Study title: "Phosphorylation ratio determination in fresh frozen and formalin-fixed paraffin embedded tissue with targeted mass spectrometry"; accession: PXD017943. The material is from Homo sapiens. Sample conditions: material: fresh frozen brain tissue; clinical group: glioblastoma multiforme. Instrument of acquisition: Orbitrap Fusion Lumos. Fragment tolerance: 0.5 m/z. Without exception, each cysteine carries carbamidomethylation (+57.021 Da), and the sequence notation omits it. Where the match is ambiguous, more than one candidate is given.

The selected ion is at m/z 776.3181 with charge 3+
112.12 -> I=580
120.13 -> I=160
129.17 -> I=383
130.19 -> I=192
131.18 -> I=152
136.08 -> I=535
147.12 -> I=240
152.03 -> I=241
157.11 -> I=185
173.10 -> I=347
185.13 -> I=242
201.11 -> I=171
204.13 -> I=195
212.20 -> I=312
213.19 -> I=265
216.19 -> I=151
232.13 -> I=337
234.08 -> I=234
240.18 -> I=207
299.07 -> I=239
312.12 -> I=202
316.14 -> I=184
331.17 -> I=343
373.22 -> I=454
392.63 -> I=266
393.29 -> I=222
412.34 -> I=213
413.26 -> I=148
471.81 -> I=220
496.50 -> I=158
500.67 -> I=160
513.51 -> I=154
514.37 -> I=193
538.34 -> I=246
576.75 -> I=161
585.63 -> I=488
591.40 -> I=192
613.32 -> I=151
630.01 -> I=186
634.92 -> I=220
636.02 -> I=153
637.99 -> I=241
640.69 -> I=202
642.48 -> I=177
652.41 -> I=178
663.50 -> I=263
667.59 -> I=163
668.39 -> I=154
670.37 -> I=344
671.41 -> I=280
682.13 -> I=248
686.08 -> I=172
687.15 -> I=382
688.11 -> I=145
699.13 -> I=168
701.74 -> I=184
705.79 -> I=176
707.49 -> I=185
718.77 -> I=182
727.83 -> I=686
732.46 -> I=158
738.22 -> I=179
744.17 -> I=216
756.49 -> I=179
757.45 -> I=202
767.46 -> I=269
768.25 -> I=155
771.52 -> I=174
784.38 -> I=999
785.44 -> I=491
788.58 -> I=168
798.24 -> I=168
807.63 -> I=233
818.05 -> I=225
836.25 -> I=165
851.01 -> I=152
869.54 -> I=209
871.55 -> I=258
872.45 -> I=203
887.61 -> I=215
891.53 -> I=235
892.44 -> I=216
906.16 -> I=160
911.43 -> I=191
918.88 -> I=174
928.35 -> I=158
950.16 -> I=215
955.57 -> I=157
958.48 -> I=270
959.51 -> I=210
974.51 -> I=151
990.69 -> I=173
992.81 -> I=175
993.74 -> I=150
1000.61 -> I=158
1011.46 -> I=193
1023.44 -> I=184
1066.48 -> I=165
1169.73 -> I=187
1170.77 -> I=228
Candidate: SADVDSLSESS[+79.9663]PNSSPGPCPEK
Certainty: 60%
Could also be: SADVDSLSES[+79.9663]SPNSSPGPCPEK (15%); S[+79.9663]ADVDSLSESSPNSSPGPCPEK (10%); SADVDS[+79.9663]LSESSPNSSPGPCPEK (5%)
Protein: Adropin (ENHO, Q6UWT2)
Taxon: Homo sapiens
Labelled peaks for the leading candidate:
y7: 784.38
y14-H3PO4(2+): 727.83
y7 isotope: 785.44
y11(2+): 585.63
y3 or b4: 373.22
y1-H2O: 129.17
y6: 687.15
b7-H2O: 670.37
y9: 958.48
y13-H3PO4(2+): 663.50
y8 or y17-H3PO4(2+): 871.55
y1: 147.12
y9 isotope: 959.51
y5-NH3: 613.32
y6 isotope: 688.11